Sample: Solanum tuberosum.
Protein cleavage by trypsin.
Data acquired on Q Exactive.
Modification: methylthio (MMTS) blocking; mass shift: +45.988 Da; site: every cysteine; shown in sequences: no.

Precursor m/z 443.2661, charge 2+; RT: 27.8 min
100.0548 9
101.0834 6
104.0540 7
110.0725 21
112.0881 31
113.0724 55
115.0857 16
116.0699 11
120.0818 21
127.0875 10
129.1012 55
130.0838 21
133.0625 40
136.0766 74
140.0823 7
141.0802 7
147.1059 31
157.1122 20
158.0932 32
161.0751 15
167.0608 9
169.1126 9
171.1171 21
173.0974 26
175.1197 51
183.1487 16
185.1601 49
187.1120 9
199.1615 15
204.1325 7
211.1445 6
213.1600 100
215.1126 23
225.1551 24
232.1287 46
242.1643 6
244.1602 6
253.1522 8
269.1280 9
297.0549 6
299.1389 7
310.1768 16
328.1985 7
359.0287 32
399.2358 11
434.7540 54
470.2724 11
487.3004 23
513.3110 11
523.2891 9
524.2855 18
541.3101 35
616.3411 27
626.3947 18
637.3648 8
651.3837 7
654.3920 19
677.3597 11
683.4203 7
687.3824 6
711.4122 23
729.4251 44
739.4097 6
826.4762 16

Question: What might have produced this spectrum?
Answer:
1. RLEAALGR	very strong, 99%

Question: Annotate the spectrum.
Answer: 112.0881 = immonium R-NH3 | 158.0932 = y1-NH3 | 175.1197 = y1 | 215.1126 = y2-NH3 | 328.1985 = y3-NH3 | 399.2358 = b3 | 434.7540 = prec-NH3++ | 470.2724 = b4 | 487.3004 = y5 | 513.3110 = a5 | 524.2855 = b5-NH3 | 541.3101 = b5 | 616.3411 = y6 | 626.3947 = a6 | 637.3648 = b6-NH3 | 654.3920 = b6 | 683.4203 = a7 | 711.4122 = b7 | 729.4251 = y7

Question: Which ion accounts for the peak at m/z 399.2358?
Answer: The ion observed at m/z 399.2358 is b3. It represents the first 3 residues (RLE), charge 1+.

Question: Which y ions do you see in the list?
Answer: y1, y5, y6 and y7.

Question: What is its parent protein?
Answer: Enhancer of mRNA-decapping protein 4 WD40 repeat region domain-containing protein (KY290_011955, A0ABQ7W246), residues 1016 to 1023.